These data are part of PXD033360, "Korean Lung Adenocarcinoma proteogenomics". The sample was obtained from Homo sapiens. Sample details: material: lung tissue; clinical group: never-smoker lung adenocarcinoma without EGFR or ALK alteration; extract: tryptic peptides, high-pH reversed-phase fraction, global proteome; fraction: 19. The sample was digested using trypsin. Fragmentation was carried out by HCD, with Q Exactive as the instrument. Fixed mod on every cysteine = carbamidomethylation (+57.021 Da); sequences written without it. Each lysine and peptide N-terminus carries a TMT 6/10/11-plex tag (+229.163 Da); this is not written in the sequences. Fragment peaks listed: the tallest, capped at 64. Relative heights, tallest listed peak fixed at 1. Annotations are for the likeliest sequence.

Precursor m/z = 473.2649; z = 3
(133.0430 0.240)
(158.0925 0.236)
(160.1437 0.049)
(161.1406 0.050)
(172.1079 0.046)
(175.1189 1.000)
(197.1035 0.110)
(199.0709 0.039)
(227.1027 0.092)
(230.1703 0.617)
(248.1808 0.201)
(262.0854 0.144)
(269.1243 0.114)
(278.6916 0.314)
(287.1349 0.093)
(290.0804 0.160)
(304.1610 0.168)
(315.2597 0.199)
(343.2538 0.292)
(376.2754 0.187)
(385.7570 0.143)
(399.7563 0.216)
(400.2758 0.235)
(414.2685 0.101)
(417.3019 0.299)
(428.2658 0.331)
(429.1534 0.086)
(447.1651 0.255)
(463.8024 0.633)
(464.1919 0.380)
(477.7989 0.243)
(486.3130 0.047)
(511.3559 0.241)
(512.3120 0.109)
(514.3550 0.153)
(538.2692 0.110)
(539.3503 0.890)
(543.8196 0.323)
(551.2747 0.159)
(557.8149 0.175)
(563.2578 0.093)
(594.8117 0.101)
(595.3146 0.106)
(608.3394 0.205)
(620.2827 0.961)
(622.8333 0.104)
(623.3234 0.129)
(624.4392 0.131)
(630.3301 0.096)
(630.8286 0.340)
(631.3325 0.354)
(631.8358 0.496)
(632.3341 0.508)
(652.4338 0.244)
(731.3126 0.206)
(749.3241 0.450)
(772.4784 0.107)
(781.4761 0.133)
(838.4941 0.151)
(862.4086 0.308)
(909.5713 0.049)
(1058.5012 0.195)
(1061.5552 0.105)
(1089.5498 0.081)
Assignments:
  175.12 y1 +R
  304.16 y2 +E
  464.19 y3 +C
  563.26 y4 +V
  620.28 y5 +G
  749.32 y6 +E
  862.41 y7 +L
  538.27 y9++ +GR
  343.25 b1 +L
  400.28 b2 +G
  278.69 b3++ +R
  399.76 b5++ +LE
  428.27 b6++ +G
  477.80 b7++ +V
  557.81 b8++ +C
  158.09 y1-NH3
  287.13 y2-NH3
  447.17 y3-NH3
  731.31 y6-H2O
  1058.50 y9-NH3
  539.35 b3-NH3
  652.43 b4-NH3
  781.48 b5-NH3
  838.49 b6-NH3
  315.26 a1
  262.09 int. CE-CO
  290.08 int. CE
  133.04 Imm-C(cam)
  230.17 intact tag
Assignment: LGRLEGVCER
Confidence in the match: 99%
Chemical formula: C56[13C]4H105N18[15N]O18S
Monoisotopic mass: 1416.7710 Da
Error: +1.3 ppm
Bonds covered: 9 of 9
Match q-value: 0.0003
Protein: EMILIN-1 (EMILIN1, Q9Y6C2)
Position in protein: 727-736
Stretches of unproven order: none